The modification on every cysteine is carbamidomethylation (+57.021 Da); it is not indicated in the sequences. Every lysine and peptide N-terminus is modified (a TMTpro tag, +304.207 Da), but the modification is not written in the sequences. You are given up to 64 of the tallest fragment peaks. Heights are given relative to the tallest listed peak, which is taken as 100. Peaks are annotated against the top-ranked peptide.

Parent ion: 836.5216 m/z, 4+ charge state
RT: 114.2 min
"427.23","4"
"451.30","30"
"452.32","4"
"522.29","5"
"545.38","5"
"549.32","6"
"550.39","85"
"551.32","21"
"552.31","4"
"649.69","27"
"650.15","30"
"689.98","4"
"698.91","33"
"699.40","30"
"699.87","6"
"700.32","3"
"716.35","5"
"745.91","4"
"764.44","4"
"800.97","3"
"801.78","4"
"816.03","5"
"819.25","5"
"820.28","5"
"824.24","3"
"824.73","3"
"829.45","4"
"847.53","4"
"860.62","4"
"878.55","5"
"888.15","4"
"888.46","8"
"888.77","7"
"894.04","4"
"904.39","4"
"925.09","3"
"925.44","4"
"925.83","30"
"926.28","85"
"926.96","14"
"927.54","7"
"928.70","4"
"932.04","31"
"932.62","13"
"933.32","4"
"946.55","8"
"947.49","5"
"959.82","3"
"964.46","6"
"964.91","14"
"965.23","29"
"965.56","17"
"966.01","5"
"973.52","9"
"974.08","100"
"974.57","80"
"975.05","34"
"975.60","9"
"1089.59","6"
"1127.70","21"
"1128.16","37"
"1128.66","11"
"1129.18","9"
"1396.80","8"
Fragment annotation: 451.30 [y(1)] | 452.32 [y(1) iso1] | 545.38 [y(7)(2+)] | 550.39 [y(2)] | 551.32 [y(2) iso1] | 698.91 [y(10)(2+)] | 764.44 [y(4)] | 965.23 [b(13)-18(2+)] | 974.08 [b(13)(2+)] | 1089.59 [y(7)] | 1128.16 [b(16)(2+)] | 1396.80 [y(10)]
Possible identities:
#1 IKEILITAGGENVPPIPVETLVK (strong)
Modified residues: only the fixed ones | Elemental formula: C136[13C]21H267N29[15N]6O42 | Theoretical neutral mass: 3342.0360 Da | Intensity explained: 37% | Observed mass: 3342.057 Da

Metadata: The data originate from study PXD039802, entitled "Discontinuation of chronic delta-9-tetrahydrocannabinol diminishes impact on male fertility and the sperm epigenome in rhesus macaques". The sample under study is from Macaca mulatta. Conditions of this sample: run type: fraction series; material: seminal fluid; mixed conditions: pre-THC, moderate THC, heavy THC and post-discontinuation samples plus pooled reference. The digestion used trypsin. Measured on Orbitrap Fusion. Fragment m/z values are accurate only to about 0.5.